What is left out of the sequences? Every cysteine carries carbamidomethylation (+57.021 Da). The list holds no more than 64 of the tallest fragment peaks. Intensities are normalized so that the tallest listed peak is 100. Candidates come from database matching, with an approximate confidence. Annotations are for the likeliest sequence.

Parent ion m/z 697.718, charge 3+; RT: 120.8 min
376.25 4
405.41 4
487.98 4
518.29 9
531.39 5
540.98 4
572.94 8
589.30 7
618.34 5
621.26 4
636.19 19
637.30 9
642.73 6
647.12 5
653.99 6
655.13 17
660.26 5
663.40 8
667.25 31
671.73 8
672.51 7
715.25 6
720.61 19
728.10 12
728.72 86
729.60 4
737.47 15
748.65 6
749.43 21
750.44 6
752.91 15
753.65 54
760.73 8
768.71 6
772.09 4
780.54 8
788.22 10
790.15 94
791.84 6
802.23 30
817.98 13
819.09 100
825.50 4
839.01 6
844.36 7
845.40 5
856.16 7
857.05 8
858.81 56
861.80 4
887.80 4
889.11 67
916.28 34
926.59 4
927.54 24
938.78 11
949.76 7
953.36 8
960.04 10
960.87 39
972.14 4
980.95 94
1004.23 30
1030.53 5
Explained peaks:
| m/z | ion |
|---|---|
| 376.25 | y3 |
| 636.19 | y5 |
| 749.43 | y6 |
| 1030.53 | y9 |
| 518.29 | b5 |
| 589.30 | b6 |
| 487.98 | b9²⁺ |
| 531.39 | b10²⁺ |
| 671.73 | b13²⁺ |
| 728.72 | b14²⁺ |
| 802.23 | b15²⁺ |
| 858.81 | b16²⁺ |
| 572.94 | b16³⁺ |
| 916.28 | b17²⁺ |
| 980.95 | b18²⁺ |
| 618.34 | y5-H2O |
| 637.30 | y5 iso1 |
| 750.44 | y6 iso1 |
Likeliest peptide: DAFALAKEKSPAIIFIDEL, very high, 99%
PTMs: none
Monoisotopic mass: 2090.1300 Da
Intensity explained: 36%
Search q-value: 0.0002
Protein: 26S proteasome regulatory subunit 6A (tbp1, O14126)
Taxon: Schizosaccharomyces pombe
Measured neutral mass: 2090.132 Da
Order not fixed by the main ion series: D1-L5, K7-K9, P11-I13

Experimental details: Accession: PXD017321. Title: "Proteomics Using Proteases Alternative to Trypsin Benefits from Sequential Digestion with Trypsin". Derived from Schizosaccharomyces pombe OY26. Experimental condition: strain: oy26; material: whole cell lysate; extract: in-gel digest with AspN. Digestion of the proteins employed Asp-N. Mass spectrometer: LTQ Orbitrap Elite. Fragmentation method: CID. Fragments were measured at unit resolution, so match them within 0.5 m/z.